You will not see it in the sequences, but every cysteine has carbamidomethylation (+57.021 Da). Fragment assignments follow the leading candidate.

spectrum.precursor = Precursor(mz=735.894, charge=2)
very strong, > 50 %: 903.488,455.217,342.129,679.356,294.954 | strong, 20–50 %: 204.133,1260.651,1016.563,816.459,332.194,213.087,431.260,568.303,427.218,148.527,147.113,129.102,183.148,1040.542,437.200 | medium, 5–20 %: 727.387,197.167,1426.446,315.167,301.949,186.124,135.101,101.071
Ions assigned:
y1: 147.113
y2: 204.133
y3: 332.194
y4: 431.260
y8: 816.459
y9: 903.488
y10: 1016.563
y12: 1260.651
y13++: 679.356
b4: 455.217
b5: 568.303
b10: 1040.542
y1-H2O: 129.102
y2-H2O: 186.124
y3-NH3: 315.167
b4-H2O: 437.200
a2: 183.148
a4: 427.218
precursor-NH3++: 727.387
internal-PD: 213.087
internal-PDE: 342.129
immonium Q: 101.071
Putative peptide: LPDEISGQTVVQGK, probability 0.99
Modified residues: none
Theoretical neutral mass: 1469.7726 Da
Explained intensity: 85%
Cleavages seen: 9 of 13
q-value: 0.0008
Organism: Xenopus laevis
Order taken from the database: D3-E4, G7-V10

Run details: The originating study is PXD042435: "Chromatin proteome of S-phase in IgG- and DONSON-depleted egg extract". Sample source (organism): Xenopus laevis. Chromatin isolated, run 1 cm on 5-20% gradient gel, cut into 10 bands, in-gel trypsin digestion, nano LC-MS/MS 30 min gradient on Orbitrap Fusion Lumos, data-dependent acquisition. Sample conditions: material: egg extract replicating chromatin; fraction: band 02. enzyme=trypsin. Instrument: Orbitrap Fusion Lumos.